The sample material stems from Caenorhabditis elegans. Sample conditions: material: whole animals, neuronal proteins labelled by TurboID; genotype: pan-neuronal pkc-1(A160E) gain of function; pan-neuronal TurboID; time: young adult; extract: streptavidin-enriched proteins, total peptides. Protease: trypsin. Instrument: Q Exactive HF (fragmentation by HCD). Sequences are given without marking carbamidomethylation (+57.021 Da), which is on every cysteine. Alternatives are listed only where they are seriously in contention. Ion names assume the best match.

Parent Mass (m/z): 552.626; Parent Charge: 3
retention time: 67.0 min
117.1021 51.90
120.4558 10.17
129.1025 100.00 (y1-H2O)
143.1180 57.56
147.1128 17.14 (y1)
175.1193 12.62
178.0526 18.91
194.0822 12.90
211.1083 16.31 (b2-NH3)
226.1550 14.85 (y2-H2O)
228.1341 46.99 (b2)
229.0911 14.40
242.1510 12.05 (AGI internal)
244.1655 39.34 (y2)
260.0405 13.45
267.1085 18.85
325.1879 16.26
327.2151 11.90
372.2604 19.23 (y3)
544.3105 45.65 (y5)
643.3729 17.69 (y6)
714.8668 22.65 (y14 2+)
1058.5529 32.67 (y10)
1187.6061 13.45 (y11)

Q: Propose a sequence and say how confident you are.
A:
* VQAGIESAEQVGDKPK | firm, 99%

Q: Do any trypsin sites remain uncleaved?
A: No site was missed.